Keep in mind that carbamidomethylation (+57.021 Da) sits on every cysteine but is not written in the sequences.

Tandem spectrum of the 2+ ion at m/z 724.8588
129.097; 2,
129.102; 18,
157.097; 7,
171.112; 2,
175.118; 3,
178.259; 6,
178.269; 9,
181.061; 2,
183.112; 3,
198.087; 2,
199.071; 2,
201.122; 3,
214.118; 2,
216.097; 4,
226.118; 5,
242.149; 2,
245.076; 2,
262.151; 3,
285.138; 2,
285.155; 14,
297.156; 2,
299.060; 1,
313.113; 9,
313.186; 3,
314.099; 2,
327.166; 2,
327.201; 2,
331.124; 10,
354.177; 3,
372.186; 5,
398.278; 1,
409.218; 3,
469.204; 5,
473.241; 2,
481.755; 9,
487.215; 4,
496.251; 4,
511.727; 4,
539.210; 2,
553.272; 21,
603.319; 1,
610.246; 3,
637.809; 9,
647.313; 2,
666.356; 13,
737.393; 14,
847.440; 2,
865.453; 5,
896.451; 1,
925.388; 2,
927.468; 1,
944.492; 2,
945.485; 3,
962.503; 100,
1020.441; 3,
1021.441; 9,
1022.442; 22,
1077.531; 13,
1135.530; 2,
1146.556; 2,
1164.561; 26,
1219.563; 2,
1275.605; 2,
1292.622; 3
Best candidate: GVQSDPQALGSFSR
P(correct): 99%
Calculated monoisotopic mass: 1447.7056 Da
Intensity explained: 78%
Bonds covered: 12 of 13
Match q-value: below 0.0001
Protein: Tubulin-specific chaperone D (TBCD, A0A096NTQ7)
Residues: 1011-1024
Observed mass: 1447.703 Da
Matched peaks: 129.10 = a2, 157.10 = b2, 171.11 = LG internal, 175.12 = y1, 198.09 = QS-H2O internal, 216.10 = QS internal, 226.12 = PQ internal, 242.15 = ALG internal, 262.15 = y2, 285.16 = b3, 297.16 = PQA internal, 313.11 = QSD-H2O internal, 313.19 = QAL internal, 331.12 = QSD internal, 354.18 = b4-H2O, 372.19 = b4, 409.22 = y3, 469.20 = b5-H2O, 473.24 = y9-NH3²⁺, 481.76 = y9²⁺, 487.22 = b5, 496.25 = y4, 553.27 = y5, 637.81 = y12-H2O²⁺, 666.36 = y6, 737.39 = y7, 847.44 = y8-H2O, 865.45 = y8, 896.45 = b9, 944.49 = y9-H2O, 945.49 = y9-NH3, 962.50 = y9, 1077.53 = y10, 1146.56 = y11-H2O, 1164.56 = y11, 1275.61 = y12-NH3, 1292.62 = y12

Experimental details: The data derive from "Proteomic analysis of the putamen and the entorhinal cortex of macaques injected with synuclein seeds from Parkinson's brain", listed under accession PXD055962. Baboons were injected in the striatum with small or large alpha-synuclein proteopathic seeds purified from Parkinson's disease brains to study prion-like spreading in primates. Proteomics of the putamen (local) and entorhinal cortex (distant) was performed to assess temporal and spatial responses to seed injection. Sample conditions: organism: Papio (baboon). The peptides result from digestion with trypsin. Setup: Orbitrap Fusion Lumos, HCD.